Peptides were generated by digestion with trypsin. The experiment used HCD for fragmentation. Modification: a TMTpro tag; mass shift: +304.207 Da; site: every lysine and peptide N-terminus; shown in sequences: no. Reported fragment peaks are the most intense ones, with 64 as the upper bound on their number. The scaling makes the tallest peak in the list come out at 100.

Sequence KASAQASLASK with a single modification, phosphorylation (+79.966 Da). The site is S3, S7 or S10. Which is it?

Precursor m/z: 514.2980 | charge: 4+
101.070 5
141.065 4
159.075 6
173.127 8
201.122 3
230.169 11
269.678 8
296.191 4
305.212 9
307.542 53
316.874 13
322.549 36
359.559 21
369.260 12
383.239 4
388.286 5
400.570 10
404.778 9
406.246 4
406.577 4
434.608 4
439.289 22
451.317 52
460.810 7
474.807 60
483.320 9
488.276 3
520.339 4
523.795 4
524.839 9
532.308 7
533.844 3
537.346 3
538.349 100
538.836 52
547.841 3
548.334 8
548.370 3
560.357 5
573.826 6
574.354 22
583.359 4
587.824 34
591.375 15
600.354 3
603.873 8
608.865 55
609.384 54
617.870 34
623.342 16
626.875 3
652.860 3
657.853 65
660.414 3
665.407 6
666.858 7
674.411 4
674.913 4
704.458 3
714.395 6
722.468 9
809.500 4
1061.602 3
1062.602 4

The assignment to S3 agrees with b5++ at 587.824, b6++ at 623.342 and y5+ at 809.500, while the assignment to S7 does not. Compatible with y2+ at 538.349, b5++ at 587.824 and y3+ at 609.384: S3. Not compatible: S10. The modified site is S3, giving KAS[+79.9663]AQASLASK.

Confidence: near certain, 99%
Peak identities: 451.32 [y1+], 538.35 [y2+], 269.68 [y2++], 609.38 [y3+], 722.47 [y4+], 809.50 [y5+], 369.26 [b1++], 404.78 [b2++], 488.28 [b3++], 523.80 [b4++], 587.82 [b5++], 623.34 [b6++], 666.86 [b7++], 520.34 [y2-H2O+], 591.38 [y3-H2O+], 296.19 [y3-H2O++], 704.46 [y4-H2O+], 1062.60 [y8-NH3+], 439.29 [b3-H3PO4++], 474.81 [b4-H3PO4++], 538.84 [b5-H3PO4++], 574.35 [b6-H3PO4++], 617.87 [b7-H3PO4++], 657.85 [b7-H2O++], 674.41 [b8-H3PO4++], 714.40 [b8-H2O++], 141.07 [internal AS-H2O], 159.08 [internal AS], 173.13 [internal SL-CO], 201.12 [internal SL], 101.07 [Imm-Q], 305.21 [whole tag], 674.91 [b8-H3PO4++ isotope]